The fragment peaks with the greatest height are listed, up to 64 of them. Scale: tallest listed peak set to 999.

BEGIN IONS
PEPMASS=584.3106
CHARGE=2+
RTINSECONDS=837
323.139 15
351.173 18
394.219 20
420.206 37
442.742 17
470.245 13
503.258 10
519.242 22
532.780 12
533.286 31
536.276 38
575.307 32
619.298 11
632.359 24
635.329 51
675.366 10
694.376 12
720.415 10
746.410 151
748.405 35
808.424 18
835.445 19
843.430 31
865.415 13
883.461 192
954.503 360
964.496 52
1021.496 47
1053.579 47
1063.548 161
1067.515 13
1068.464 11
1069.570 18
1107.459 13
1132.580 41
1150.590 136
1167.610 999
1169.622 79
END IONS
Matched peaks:
y4 420.206
y5 533.286
y6 632.359
y7 746.410
y8 883.461
y9 954.503
y10 1053.579
b6 635.329
b7 748.405
b8 835.445
b10 1021.496
a7 720.415
precursor-H2O++ 575.307
precursor 1167.610
Candidate sequences: {"NVAHNVISADK": "99%"}
Mods: none | Monoisotopic mass: 1166.6044 Da | Mass error: +1.9 ppm | Share of listed intensity explained: 72% | Protein match: L-threonylcarbamoyladenylate synthase (SAMN05444388_105257, A0A1M5P792) | Taxon: Flavobacterium johnsoniae | Stretches of unproven order: A9-D10

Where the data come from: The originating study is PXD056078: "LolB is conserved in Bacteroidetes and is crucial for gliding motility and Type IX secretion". The sample was obtained from Flavobacterium johnsoniae. The proteins underwent trypsin digestion. Instrument = timsTOF Pro.